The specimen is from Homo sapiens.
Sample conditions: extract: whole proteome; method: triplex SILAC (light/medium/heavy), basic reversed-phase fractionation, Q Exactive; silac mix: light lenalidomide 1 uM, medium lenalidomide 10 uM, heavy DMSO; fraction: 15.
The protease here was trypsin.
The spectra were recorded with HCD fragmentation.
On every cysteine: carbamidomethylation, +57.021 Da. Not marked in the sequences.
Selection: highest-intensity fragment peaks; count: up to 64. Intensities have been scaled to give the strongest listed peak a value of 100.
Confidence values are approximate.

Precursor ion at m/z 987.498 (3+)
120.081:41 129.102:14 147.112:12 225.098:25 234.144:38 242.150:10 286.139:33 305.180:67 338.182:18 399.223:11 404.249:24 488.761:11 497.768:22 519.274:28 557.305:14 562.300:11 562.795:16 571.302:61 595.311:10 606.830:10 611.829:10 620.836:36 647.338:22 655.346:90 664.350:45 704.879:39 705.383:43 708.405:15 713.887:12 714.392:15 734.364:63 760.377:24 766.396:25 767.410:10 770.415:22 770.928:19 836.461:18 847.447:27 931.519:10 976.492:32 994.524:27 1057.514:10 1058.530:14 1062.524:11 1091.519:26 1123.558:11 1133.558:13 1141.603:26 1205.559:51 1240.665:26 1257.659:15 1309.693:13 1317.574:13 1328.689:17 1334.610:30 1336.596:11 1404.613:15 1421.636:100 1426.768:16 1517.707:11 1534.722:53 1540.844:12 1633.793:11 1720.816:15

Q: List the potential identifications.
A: SHLKEIQSAFVSVLSENDELSQDVASK
ID confidence: very high, 99%
Other possibilities: none

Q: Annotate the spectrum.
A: 120.081 (F immonium), 129.102 (y1-H2O), 147.112 (y1), 225.098 (b2), 234.144 (y2), 242.150 (int IQ), 286.139 (int DVA), 305.180 (y3), 338.182 (b3), 404.249 (y4), 488.761 (b9-H2O++), 497.768 (b9++), 519.274 (y5), 562.300 (b10-H2O++), 562.795 (b10-NH3++), 571.302 (b10++), 595.311 (b5), 611.829 (b11-H2O++), 620.836 (b11++), 647.338 (y6), 655.346 (b12-H2O++), 664.350 (b12++), 704.879 (b13-H2O++), 705.383 (b13-H2O++ M+1), 708.405 (b6), 713.887 (b13++), 714.392 (b13++ M+1), 734.364 (y7), 836.461 (b7), 847.447 (y8), 976.492 (y9), 994.524 (b9), 1057.514 (b19++), 1091.519 (y10), 1141.603 (b10), 1205.559 (y11), 1240.665 (b11), 1309.693 (b12-H2O), 1317.574 (y12-NH3), 1334.610 (y12), 1404.613 (y13-NH3), 1421.636 (y13), 1426.768 (b13), 1517.707 (y14-NH3), 1534.722 (y14), 1633.793 (y15), 1720.816 (y16)

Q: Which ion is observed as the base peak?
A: You are looking at y13 at m/z 1421.636, which corresponds to the last 13 residues (SENDELSQDVASK), charge 1+.